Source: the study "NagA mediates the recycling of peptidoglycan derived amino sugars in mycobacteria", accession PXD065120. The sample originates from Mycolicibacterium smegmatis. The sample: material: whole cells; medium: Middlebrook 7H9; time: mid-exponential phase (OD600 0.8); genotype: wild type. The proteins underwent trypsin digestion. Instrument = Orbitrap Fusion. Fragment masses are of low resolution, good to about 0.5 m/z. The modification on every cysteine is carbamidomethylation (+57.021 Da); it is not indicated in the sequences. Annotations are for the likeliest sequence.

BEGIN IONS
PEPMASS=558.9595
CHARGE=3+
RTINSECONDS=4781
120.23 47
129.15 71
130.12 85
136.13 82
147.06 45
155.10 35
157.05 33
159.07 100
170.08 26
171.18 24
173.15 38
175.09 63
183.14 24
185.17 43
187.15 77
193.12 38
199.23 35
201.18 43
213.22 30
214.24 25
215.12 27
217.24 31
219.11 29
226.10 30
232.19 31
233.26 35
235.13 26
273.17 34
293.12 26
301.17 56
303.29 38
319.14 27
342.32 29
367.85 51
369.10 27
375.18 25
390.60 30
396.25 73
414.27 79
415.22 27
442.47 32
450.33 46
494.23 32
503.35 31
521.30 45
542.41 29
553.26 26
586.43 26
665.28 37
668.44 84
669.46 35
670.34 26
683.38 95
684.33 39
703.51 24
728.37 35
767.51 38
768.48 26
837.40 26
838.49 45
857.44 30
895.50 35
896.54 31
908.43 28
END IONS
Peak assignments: y(1) +K = 147.06, y(3) +GV = 303.29, y(4) +F = 450.33, y(5) +A = 521.30, y(6) +F = 668.44, y(7) +V = 767.51, y(8) +A = 838.49, y(9) +G = 895.50, b(2) +HY = 301.17, b(3) +L = 414.27, b(6) +PDG = 683.38, b(6)++ = 342.32, b(8) +PG = 837.40, b(9) +A = 908.43, y(1)-H2O = 129.15, y(5)-H2O = 503.35, a(2) = 273.17, parent-H2O+++ = 553.26, F immonium = 120.23, Y immonium = 136.13, b(3) isotope = 415.22, y(6) isotope = 669.46, b(6) isotope = 684.33
Possible sequences:
#1 HYLPDGPGAVFAFGVK (very high, 99%)
Mods: none; Precursor error: +0.1 ppm; Matched intensity: 42%; Cleavages seen: 11 of 15; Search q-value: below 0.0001; Protein: O-acetylhomoserine/O-acetylserine sulfhydrylase (MSMEI_0232, I7FCS7); Protein positions: 333-348